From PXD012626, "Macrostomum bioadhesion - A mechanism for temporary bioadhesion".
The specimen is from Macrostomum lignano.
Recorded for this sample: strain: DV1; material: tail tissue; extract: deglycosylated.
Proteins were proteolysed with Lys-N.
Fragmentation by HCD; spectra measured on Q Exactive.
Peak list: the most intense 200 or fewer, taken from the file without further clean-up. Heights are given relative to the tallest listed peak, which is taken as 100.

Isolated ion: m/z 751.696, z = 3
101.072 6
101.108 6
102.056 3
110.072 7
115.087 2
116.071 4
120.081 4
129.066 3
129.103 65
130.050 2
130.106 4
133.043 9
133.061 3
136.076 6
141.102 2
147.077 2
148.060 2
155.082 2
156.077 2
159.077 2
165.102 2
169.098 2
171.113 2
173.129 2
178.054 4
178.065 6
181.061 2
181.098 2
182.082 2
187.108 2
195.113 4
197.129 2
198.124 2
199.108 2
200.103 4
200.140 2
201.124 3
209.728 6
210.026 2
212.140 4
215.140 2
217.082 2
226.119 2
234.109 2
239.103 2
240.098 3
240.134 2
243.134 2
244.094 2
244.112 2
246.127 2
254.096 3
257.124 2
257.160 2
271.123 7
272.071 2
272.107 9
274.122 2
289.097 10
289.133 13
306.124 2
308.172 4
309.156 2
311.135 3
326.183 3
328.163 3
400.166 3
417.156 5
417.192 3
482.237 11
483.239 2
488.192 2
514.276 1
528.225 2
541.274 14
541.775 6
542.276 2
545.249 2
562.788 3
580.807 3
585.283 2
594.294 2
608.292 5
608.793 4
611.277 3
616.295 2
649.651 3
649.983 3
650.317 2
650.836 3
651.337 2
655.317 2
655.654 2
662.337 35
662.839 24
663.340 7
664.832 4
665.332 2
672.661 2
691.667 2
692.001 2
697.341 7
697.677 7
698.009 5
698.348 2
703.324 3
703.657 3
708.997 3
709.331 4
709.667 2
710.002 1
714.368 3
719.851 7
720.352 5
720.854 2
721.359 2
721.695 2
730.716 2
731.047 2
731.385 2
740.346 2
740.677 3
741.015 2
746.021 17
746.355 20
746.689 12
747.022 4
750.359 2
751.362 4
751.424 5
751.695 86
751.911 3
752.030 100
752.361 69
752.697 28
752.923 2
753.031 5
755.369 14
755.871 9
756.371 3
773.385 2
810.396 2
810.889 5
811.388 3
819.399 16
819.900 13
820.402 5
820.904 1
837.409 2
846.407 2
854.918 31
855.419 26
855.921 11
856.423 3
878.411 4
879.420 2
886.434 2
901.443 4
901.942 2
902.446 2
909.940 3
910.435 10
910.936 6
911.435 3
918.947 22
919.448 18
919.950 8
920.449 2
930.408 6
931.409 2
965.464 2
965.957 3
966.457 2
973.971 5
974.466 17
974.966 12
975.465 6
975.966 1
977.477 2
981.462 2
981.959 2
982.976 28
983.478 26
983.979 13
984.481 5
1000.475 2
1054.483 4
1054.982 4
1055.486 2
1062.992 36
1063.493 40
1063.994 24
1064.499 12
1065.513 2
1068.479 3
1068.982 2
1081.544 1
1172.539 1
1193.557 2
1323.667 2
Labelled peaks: 182.082: y1 +Y, 239.103: y2 +G, 482.237: y4 +SR, 611.277: y5 +E, 1081.544: y9, 541.274: y9²⁺, 1323.667: y11 +LE, 662.337: y11²⁺, 719.851: y12²⁺ +D, 755.369: y13²⁺ +A, 819.399: y14²⁺ +Q, 854.918: y15²⁺ +A, 918.947: y16²⁺ +Q, 982.976: y17²⁺ +Q, 655.654: y17³⁺, 1062.992: y18²⁺ +C(cam), 708.997: y18³⁺, 289.133: b2 +KC(cam), 417.192: b3 +Q, 545.249: b4 +Q, 616.295: b5 +A, 930.408: b8 +QAD, 1172.539: b10 +LE, 878.411: y7-NH3, 977.477: y8-NH3, 1193.557: y10-NH3, 810.396: y14-H2O²⁺, 810.889: y14-NH3²⁺, 846.407: y15-NH3²⁺, 909.940: y16-H2O²⁺, 910.435: y16-NH3²⁺, 973.971: y17-H2O²⁺, 974.466: y17-NH3²⁺, 1054.483: y18-NH3²⁺, 271.123: b2-H2O, 272.107: b2-NH3, 400.166: b3-NH3, 528.225: b4-NH3, 101.108: a1, 746.021: parent-NH3³⁺, 751.695: parent³⁺, 169.098: internal-SV-H2O, 187.108: internal-SV, 200.103: internal-QA, 215.140: internal-LE-CO, 217.082: internal-ES, 243.134: internal-LE, 257.124: internal-QQ, 289.097: internal-C(cam)Q, 328.163: internal-QQA, 417.156: internal-C(cam)QQ, 488.192: internal-C(cam)QQA, 101.072: imm(Q), 102.056: imm(E), 133.043: imm(C(cam)), 136.076: imm(Y), 483.239: y4+i, 541.775: y9²⁺+i, 542.276: y9²⁺+2i, 662.839: y11²⁺+i, 663.340: y11²⁺+2i, 709.331: y18³⁺+i, 709.667: y18³⁺+2i, 710.002: y18³⁺+3i, 720.352: y12²⁺+i, 720.854: y12²⁺+2i, 721.359: y12²⁺+3i, 746.355: parent-NH3³⁺+i, 746.689: parent-NH3³⁺+2i, 747.022: parent-NH3³⁺+3i, 752.030: parent³⁺+i, 752.361: parent³⁺+2i, 752.697: parent³⁺+3i, 755.871: y13²⁺+i, 756.371: y13²⁺+2i, 811.388: y14-NH3²⁺+i, 819.900: y14²⁺+i, 820.402: y14²⁺+2i, 820.904: y14²⁺+3i, 855.419: y15²⁺+i, 855.921: y15²⁺+2i, 856.423: y15²⁺+3i, 879.420: y7-NH3+i, 910.936: y16-NH3²⁺+i, 911.435: y16-NH3²⁺+2i, 919.448: y16²⁺+i, 919.950: y16²⁺+2i, 920.449: y16²⁺+3i, 931.409: b8+i, 974.966: y17-NH3²⁺+i, 975.465: y17-NH3²⁺+2i, 975.966: y17-NH3²⁺+3i, 983.478: y17²⁺+i, 983.979: y17²⁺+2i, 984.481: y17²⁺+3i, 1054.982: y18-NH3²⁺+i, 1055.486: y18-NH3²⁺+2i, 1063.493: y18²⁺+i, 1063.994: y18²⁺+2i, 1064.499: y18²⁺+3i
Suggested sequence: KC(cam)QQAQADLESVQRESRGY
Match probability: 0.99
Competing matches: nothing close
Chemical formula: C91H149N31O34S
Matched intensity: 76%
Bond coverage: 13 of 18
Specificity: one end was not made by the enzyme